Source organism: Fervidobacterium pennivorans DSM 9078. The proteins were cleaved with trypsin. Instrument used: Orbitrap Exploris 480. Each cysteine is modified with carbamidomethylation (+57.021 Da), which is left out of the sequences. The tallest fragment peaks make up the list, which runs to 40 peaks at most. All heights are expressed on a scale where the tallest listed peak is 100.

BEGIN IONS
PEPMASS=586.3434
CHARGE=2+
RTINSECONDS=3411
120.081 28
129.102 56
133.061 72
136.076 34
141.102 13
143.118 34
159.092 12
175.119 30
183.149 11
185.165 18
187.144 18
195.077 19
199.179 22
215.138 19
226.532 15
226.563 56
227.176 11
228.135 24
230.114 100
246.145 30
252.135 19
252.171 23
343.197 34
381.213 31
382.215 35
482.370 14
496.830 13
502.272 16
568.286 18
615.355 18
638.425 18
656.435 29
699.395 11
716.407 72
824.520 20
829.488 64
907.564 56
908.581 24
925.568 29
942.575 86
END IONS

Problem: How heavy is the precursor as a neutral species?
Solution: The calculation (m/z − 1.00728) × 2 returns 1170.672 Da.

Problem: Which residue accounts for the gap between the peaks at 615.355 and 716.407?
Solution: Observed difference: 101.052. Matching residue: threonine (T). Residue mass: 101.048.

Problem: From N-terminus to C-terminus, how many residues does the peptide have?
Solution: A total of 10 residues.

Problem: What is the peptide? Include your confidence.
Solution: TQLLTIVNNR
Probability: 99%
Alternative assignments: none close

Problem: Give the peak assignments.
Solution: 175.119 is y1, 230.114 is b2, 343.197 is b3, 502.272 is y4, 615.355 is y5, 716.407 is y6, 829.488 is y7, 942.575 is y8

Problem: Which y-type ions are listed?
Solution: y1, y4, y5, y6, y7 and y8.

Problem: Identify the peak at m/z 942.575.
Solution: The annotation at m/z 942.575 is y8, which stands for the last 8 residues (LLTIVNNR), charge 1+.

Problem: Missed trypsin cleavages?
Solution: Count: 0.